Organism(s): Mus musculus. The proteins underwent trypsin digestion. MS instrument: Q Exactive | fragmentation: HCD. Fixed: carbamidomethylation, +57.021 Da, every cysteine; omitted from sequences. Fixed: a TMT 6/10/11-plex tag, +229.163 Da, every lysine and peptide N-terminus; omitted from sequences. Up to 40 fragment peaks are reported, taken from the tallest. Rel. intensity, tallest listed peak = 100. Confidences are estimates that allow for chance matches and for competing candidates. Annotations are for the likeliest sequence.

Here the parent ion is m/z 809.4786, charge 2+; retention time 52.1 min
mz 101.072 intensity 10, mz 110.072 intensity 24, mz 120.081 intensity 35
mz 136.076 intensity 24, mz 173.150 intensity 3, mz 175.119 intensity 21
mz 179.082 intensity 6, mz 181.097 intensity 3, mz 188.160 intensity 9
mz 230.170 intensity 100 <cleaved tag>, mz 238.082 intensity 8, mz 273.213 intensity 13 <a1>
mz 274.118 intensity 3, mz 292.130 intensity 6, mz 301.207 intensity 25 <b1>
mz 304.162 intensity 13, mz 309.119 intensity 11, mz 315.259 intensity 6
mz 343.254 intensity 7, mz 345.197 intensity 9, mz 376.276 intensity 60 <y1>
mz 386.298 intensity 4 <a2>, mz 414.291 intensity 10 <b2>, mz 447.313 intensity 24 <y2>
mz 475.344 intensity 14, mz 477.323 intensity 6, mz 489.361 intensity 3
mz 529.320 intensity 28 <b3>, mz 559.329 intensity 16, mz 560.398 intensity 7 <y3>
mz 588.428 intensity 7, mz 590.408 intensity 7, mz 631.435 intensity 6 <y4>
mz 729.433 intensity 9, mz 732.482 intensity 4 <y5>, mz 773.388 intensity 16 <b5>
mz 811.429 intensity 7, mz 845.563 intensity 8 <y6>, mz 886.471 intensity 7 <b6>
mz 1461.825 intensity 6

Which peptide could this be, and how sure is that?
  AIDEDLTALAK	0.99

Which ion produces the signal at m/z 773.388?
The ion b5 accounts for m/z 773.388: the first 5 residues (AIDED), charge 1+.